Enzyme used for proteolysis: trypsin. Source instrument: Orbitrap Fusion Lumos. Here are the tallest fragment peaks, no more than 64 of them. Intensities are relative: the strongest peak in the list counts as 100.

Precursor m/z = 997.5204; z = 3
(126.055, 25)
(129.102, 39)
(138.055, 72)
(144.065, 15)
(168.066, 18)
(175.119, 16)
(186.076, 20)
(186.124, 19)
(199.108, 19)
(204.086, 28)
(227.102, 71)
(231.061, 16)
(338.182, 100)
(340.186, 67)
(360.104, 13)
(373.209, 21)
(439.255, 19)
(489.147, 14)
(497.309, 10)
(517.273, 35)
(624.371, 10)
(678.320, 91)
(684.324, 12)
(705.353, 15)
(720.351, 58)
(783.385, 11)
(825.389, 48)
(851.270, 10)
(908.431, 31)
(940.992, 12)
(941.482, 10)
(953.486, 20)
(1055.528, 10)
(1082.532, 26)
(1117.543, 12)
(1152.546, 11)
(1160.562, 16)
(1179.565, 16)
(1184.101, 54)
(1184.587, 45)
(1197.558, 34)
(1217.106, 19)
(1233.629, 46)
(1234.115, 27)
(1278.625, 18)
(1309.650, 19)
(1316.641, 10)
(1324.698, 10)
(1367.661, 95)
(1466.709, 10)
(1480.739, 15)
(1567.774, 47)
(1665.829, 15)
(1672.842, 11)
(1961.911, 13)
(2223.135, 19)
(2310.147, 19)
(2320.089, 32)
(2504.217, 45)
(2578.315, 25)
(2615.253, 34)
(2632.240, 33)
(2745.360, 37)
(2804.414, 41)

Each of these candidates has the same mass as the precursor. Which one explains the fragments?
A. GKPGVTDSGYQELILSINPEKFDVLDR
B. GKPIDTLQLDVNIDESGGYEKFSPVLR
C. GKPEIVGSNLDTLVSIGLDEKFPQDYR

It is C, GKPEIVGSNLDTLVSIGLDEKFPQDYR. b and y ions with a match: 2 for A, 2 for B and 19 for C.

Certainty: 0.98
Marked peaks: {"175.119": "y1", "338.182": "y2", "678.320": "y5", "825.389": "y6", "953.486": "y7", "1082.532": "y8", "1197.558": "y9", "1367.661": "y11", "684.324": "y11^2", "1480.739": "y12", "1567.774": "y13", "940.992": "y16^2", "2223.135": "y19", "2310.147": "y20", "1184.101": "y21^2", "1233.629": "y22^2", "186.124": "b2", "624.371": "b6", "1324.698": "b13", "340.186": "PEI internal", "439.255": "PEIV internal"}